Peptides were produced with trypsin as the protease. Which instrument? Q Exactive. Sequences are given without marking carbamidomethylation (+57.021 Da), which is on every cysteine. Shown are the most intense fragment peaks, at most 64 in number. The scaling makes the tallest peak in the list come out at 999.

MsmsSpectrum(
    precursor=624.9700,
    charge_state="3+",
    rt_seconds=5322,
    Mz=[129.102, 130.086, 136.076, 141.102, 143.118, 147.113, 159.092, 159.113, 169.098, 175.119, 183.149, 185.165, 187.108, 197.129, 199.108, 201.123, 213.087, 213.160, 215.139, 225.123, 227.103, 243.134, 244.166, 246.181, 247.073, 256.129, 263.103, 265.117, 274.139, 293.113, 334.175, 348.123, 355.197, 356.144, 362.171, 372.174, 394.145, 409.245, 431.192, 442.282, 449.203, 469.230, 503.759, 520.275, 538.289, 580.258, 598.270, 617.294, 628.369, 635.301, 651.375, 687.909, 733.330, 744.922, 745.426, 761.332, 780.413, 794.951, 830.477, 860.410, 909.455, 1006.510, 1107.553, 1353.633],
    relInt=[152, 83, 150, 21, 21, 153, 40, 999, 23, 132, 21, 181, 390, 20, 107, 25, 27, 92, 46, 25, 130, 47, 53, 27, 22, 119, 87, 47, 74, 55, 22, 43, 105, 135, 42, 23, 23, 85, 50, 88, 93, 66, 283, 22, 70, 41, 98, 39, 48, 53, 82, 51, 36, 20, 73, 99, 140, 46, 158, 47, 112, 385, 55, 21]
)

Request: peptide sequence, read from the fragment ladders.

With m/z 624.9700 and charge 3+, the precursor has a neutral mass of 1871.888 Da.

With water plus a proton (19.018) as the starting point, the y ladder from the C-terminus reads:
y1 147.113: +128.095 = K
y2 246.181: +99.068 = V
y3 409.245: +163.064 = Y
y4 538.289: +129.044 = E
y5 651.375: +113.086 = L/I
y6 780.413: +129.038 = E
y7 909.455: +129.042 = E
y8 1006.510: +97.055 = P
y9 1107.553: +101.043 = T
y11 1353.633: +246.080 = a gap that may be D + M (this step gives no order)
Remaining mass between the last y ion and MH+: 519.26 = an unassigned stretch

b ladder, read from the N-terminal end, beginning with a proton (1.007):
b2 187.108: +186.101 = a gap that may be S + V (this step gives no order)
b3 274.139: +87.031 = S
b5 520.275: +246.136 = a gap that may be F + V (this step gives no order)
b6 635.301: +115.026 = D

b 635.301 plus y 1107.553 differs from the neutral mass plus two protons by 131.05 = M

Result: [186.101 Da]S[246.136 Da]DMTPEELEYVK, incomplete where a mass is shown. Read L as L or I.

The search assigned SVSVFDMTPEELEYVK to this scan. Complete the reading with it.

SV accounts for the 186.101 gap (calc. 186.100).
VF accounts for the 246.136 gap (calc. 246.137).
The whole peptide comes to 1871.886 Da, against 1871.888 measured.

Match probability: 0.99
Fragment ions: 159.113: a2, 187.108: b2, 1006.510: y8, 503.759: y8^2, 147.113: y1, 129.102: y1-18, 136.076: Imm-Y, 780.413: y6, 356.144: internal PEE, 227.103: internal PE, 256.129: b3-18, 909.455: y7, 199.108: internal TP, 355.197: b4-18, 761.332: internal PEELEY, 598.270: internal PEELE, 449.203: internal SVFD, 263.103: internal FD, 409.245: y3, 130.086: y1-17, 651.375: y5, 274.139: b3, 538.289: y4, 469.230: internal PEEL, 293.113: internal EY, 1107.553: y9, 635.301: b6, 243.134: internal EL, 265.117: internal EY-28, 215.139: internal EL-28, 348.123: internal DMT, 362.171: internal VFD, 617.294: b6-18, 246.181: y2, 225.123: internal EL-18, 169.098: b2-18, 394.145: internal FDM, 372.174: internal EEL, 247.073: internal DM, 334.175: internal SVF, 520.275: b5, 1353.633: y11